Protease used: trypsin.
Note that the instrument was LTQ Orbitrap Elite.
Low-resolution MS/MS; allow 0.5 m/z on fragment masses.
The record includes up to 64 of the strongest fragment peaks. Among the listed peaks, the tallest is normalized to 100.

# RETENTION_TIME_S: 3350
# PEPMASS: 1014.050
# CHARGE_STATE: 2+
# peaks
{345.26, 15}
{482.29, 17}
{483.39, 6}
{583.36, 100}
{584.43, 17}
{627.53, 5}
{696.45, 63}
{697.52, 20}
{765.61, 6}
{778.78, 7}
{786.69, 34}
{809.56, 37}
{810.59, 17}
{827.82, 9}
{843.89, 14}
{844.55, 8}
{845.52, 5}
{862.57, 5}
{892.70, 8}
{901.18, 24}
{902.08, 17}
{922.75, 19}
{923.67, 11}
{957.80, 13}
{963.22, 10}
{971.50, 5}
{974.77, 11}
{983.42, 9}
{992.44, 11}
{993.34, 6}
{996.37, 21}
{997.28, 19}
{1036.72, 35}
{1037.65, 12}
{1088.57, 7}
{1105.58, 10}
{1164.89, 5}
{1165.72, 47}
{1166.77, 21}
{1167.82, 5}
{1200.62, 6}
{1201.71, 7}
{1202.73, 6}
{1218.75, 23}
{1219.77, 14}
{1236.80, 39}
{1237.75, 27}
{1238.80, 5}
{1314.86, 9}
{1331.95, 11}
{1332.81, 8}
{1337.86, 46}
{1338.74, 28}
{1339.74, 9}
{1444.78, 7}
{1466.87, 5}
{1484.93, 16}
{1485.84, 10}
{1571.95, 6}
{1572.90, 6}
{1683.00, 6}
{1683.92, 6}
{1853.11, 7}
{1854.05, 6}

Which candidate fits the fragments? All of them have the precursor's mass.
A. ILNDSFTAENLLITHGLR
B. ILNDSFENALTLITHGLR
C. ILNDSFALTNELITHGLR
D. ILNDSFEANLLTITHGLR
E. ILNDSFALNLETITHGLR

A

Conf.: 99%
Fragment annotation:
345.26,y(3)
482.29,y(4)
583.36,y(5)
696.45,y(6)
809.56,y(7)
922.75,y(8)
1036.72,y(9)
1165.72,y(10)
1236.80,y(11)
1337.86,y(12)
1484.93,y(13)
1571.95,y(14)
786.69,y(14)++
843.89,y(15)++
901.18,y(16)++
957.80,y(17)++
862.57,b(8)
1105.58,b(10)
1444.78,b(13)
1683.00,b(15)
1853.11,b(17)
1466.87,y(13)-H2O
1088.57,b(10)-NH3
1200.62,b(11)-H2O
1201.71,b(11)-NH3
1218.75,b(11) or y(11)-H2O
483.39,y(4) 13C
584.43,y(5) 13C
697.52,y(6) 13C
810.59,y(7) 13C
923.67,y(8) 13C
1037.65,y(9) 13C
1166.77,y(10) 13C
1202.73,b(11)-NH3 13C
1237.75,y(11) 13C
1338.74,y(12) 13C
1485.84,y(13) 13C
1572.90,y(14) 13C
1683.92,b(15) 13C
1854.05,b(17) 13C